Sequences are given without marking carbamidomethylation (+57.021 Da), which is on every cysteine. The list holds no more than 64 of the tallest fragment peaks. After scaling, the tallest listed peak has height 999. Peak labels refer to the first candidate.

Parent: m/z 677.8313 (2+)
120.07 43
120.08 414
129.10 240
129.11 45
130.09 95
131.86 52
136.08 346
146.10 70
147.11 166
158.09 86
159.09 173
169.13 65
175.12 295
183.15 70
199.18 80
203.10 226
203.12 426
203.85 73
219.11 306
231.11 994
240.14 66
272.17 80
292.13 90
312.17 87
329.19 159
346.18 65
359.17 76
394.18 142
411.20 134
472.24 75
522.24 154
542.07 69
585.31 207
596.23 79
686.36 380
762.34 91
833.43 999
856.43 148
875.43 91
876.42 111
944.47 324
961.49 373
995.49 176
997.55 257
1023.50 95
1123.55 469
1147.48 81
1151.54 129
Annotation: Imm-F at 120.08 | Imm-Y at 136.08 | a1 at 146.10 | y1-NH3 at 158.09 | y1 at 175.12 | a2 at 203.12 | b2 at 231.11 | y2 at 272.17 | int YQ at 292.13 | y3-NH3 at 312.17 | y3 at 329.19 | b3 at 394.18 | int QQGP at 411.20 | y8-H2O^2 at 472.24 | b4 at 522.24 | y5 at 585.31 | y6 at 686.36 | y7 at 833.43 | y8-NH3 at 944.47 | y8 at 961.49
Likeliest peptide: [Delta:H(2)C(2)]-FGYQFTQQGPR
Chance of being right: 90%
Mods: an acetaldehyde adduct on the N-terminus | Calculated monoisotopic mass: 1353.6466 Da | Matched intensity: 62% | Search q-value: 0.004 | Residues whose order the peaks leave open: F1-G2

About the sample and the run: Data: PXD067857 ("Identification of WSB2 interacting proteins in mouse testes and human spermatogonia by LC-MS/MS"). The study's record names Homo sapiens and Mus musculus. Proteolytic enzyme: trypsin. The measurements were made on Orbitrap Fusion Lumos. Where isotope peaks gave a fragment's charge, it was converted to its singly charged m/z.